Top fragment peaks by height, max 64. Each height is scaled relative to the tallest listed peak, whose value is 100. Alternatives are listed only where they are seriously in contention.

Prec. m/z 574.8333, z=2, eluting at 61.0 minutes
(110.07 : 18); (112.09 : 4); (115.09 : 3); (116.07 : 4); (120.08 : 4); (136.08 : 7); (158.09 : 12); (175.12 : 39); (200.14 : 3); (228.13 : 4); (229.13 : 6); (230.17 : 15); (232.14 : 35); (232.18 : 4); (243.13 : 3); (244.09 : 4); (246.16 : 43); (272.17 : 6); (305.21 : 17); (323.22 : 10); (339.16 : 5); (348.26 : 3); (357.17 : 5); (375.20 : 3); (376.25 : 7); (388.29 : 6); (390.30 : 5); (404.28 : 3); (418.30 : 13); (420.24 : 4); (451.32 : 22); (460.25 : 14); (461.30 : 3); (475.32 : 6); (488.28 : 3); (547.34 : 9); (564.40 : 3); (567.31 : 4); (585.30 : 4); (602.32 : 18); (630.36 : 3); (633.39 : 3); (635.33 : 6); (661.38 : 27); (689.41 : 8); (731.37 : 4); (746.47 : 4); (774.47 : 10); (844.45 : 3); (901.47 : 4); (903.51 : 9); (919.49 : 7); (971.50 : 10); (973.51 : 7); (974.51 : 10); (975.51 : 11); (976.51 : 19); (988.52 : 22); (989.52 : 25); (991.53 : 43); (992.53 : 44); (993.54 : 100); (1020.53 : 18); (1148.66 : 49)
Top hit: [TMTpro]-LENLEAR
Assignment confidence: 0.99
Error: -0.1 ppm | Backbone bonds with an ion: 6 of 6 | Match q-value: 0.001 | Organism: Mus musculus | Neutral mass: 1147.652 Da | Order not fixed by the main ion series: none
Annotated peaks:
(110.07 : 18) = n/a; (112.09 : 4) = imm(R-NH3); (115.09 : 3) = n/a; (116.07 : 4) = n/a; (120.08 : 4) = n/a; (136.08 : 7) = n/a; (158.09 : 12) = y1-NH3; (175.12 : 39) = y1; (200.14 : 3) = n/a; (228.13 : 4) = n/a; (229.13 : 6) = y2-NH3; (230.17 : 15) = n/a; (232.14 : 35) = n/a; (232.18 : 4) = n/a; (243.13 : 3) = n/a; (244.09 : 4) = n/a; (246.16 : 43) = y2; (272.17 : 6) = n/a; (305.21 : 17) = whole tag; (323.22 : 10) = n/a; (339.16 : 5) = n/a; (348.26 : 3) = n/a; (357.17 : 5) = ENL internal; (375.20 : 3) = y3; (376.25 : 7) = n/a; (388.29 : 6) = n/a; (390.30 : 5) = a1; (404.28 : 3) = n/a; (418.30 : 13) = b1; (420.24 : 4) = n/a; (451.32 : 22) = n/a; (460.25 : 14) = n/a; (461.30 : 3) = n/a; (475.32 : 6) = n/a; (488.28 : 3) = y4; (547.34 : 9) = b2; (564.40 : 3) = n/a; (567.31 : 4) = n/a; (585.30 : 4) = y5-NH3; (602.32 : 18) = y5; (630.36 : 3) = n/a; (633.39 : 3) = a3; (635.33 : 6) = n/a; (661.38 : 27) = b3; (689.41 : 8) = n/a; (731.37 : 4) = y6; (746.47 : 4) = a4; (774.47 : 10) = b4; (844.45 : 3) = n/a; (901.47 : 4) = n/a; (903.51 : 9) = b5; (919.49 : 7) = n/a; (971.50 : 10) = n/a; (973.51 : 7) = n/a; (974.51 : 10) = n/a; (975.51 : 11) = n/a; (976.51 : 19) = n/a; (988.52 : 22) = n/a; (989.52 : 25) = n/a; (991.53 : 43) = n/a; (992.53 : 44) = n/a; (993.54 : 100) = n/a; (1020.53 : 18) = n/a; (1148.66 : 49) = p

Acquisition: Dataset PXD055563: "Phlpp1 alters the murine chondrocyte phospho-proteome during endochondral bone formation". Sample from Mus musculus. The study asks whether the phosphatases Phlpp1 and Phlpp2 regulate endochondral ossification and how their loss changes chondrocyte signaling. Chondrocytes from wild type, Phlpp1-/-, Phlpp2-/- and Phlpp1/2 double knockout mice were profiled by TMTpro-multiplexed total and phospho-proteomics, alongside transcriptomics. The sample: material: chondrocytes; extract: total protein (unenriched); fraction: 09. The proteins underwent trypsin digestion. The instrument was Orbitrap Fusion Lumos.